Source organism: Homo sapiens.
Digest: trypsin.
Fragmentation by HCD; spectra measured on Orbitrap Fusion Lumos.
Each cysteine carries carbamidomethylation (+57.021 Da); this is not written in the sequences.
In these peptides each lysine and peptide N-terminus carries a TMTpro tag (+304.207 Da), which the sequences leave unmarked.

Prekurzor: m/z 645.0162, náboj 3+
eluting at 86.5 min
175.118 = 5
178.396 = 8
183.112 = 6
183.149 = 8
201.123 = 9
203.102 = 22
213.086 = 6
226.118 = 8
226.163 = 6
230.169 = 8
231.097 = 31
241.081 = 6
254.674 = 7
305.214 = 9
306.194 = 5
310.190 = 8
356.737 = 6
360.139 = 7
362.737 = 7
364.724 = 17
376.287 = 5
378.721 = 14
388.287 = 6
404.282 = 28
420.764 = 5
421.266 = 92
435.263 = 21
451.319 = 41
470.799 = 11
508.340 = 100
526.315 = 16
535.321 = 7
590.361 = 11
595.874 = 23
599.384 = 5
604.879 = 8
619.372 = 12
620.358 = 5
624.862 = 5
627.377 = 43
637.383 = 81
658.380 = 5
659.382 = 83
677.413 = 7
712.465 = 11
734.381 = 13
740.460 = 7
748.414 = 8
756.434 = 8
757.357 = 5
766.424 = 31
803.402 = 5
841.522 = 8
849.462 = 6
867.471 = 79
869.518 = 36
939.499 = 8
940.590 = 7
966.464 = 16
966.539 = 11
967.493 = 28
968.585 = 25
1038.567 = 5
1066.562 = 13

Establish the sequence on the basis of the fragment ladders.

The neutral mass calculated from the precursor m/z 645.0162 and charge 3+ is 1932.027 Da.

y ions, from the C-terminus, starting at water plus a proton (19.018):
y1 451.319: +432.301 = K(+304.21)
y2 508.340: +57.021 = G
y3 637.383: +129.043 = E
y4 766.424: +129.041 = E
y5 867.471: +101.047 = T
y6 966.539: +99.068 = V
Beyond the last y ion, up to the whole peptide (MH+): 966.50 = unidentified residues

b ladder, starting at 1.007 for a proton, read from the N-terminus:
b1 404.282: +403.275 = V with the terminal +304.21
b2 590.361: +186.079 = W
b3 757.357: +166.996 = S(+79.97)
b5 967.493: +210.136 = possibly L/I + P
b6 1066.562: +99.069 = V

Result: VWS[+79.9663]<210.136>VTEEGK, incomplete where a mass is shown.

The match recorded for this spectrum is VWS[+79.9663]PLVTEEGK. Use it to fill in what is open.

PL weighs 210.137, for the gap of 210.136.
Calculated mass 1932.025 Da; observed 1932.027 Da.

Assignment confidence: high, 99%
Identified fragments: 183.112: internal VT-H2O, 201.123: internal VT, 203.102: internal TE-CO, 213.086: internal TE-H2O, 226.163: y1²⁺, 231.097: internal TE, 254.674: y2²⁺, 305.214: whole tag, 310.190: y3-H2O²⁺, 360.139: internal TEE, 376.287: a1, 404.282: b1, 451.319: y1, 508.340: y2, 590.361: b2, 619.372: y3-H2O, 620.358: y3-NH3, 637.383: y3, 659.382: b3-H3PO4, 748.414: y4-H2O, 756.434: b4-H3PO4, 757.357: b3, 766.424: y4, 849.462: y5-H2O, 867.471: y5, 869.518: b5-H3PO4, 939.499: a5, 966.539: y6, 967.493: b5, 968.585: b6-H3PO4, 1038.567: a6, 1066.562: b6